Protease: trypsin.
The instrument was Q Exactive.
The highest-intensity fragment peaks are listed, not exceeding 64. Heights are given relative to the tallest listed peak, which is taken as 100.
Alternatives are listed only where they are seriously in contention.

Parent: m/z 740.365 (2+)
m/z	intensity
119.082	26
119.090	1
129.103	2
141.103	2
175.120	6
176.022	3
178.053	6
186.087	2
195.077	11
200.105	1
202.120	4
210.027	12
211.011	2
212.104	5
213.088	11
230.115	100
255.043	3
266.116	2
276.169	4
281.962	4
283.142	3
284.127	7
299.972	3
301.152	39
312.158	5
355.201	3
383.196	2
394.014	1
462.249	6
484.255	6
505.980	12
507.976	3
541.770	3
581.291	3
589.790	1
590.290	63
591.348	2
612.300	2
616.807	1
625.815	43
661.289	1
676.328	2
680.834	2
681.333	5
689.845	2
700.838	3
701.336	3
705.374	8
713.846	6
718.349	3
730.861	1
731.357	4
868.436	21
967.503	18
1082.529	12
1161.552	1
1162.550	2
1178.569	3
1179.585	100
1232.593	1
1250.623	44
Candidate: TQAPDVYDKWTR
Probability: 0.99
Other candidates: nothing close
Elemental formula: C66H98N18O21 | Monoisotopic mass: 1478.7154 Da | Matched intensity: 81% | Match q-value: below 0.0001
Fragment assignments: 175.120 -> y1; 276.169 -> y2; 462.249 -> y3; 705.374 -> y5; 868.436 -> y6; 967.503 -> y7; 484.255 -> y7^2+; 1082.529 -> y8; 541.770 -> y8^2+; 1179.585 -> y9; 590.290 -> y9^2+; 1250.623 -> y10; 625.815 -> y10^2+; 689.845 -> y11^2+; 230.115 -> b2; 301.152 -> b3; 612.300 -> b6; 1162.550 -> y9-NH3; 581.291 -> y9-H2O^2+; 616.807 -> y10-H2O^2+; 680.834 -> y11-H2O^2+; 681.333 -> y11-NH3^2+; 212.104 -> b2-H2O; 213.088 -> b2-NH3; 283.142 -> b3-H2O; 284.127 -> b3-NH3; 202.120 -> a2; 731.357 -> precursor-H2O^2+; 200.105 -> internal-QA; 312.158 -> internal-PDV; 383.196 -> internal-APDV; 718.349 -> internal-PDVYDK